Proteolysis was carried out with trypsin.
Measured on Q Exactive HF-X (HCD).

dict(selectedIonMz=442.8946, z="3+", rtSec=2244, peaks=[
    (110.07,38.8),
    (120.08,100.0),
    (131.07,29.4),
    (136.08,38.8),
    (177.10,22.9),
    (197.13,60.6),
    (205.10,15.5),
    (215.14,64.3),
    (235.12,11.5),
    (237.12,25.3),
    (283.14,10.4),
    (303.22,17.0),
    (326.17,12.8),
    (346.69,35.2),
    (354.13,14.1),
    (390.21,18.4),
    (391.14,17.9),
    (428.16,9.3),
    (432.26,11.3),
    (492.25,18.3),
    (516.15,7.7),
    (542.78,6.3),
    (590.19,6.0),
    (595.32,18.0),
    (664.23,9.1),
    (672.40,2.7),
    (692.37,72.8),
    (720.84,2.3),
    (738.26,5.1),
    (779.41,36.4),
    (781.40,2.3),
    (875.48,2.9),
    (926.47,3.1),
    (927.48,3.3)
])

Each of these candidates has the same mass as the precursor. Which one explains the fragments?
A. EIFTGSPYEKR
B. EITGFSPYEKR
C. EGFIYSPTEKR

Candidate B, EITGFSPYEKR.

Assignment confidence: 99%
Marked peaks: 120.08: immonium F, 136.08: immonium Y, 177.10: int GF-CO, 205.10: int GF, 215.14: a2+, 303.22: y2+, 326.17: b3-H2O+, 346.69: y5++, 390.21: y6++, 432.26: y3+, 492.25: y8++, 542.78: y9++, 595.32: y4+, 692.37: y5+, 779.41: y6+, 926.47: y7+, 927.48: y7+ isotope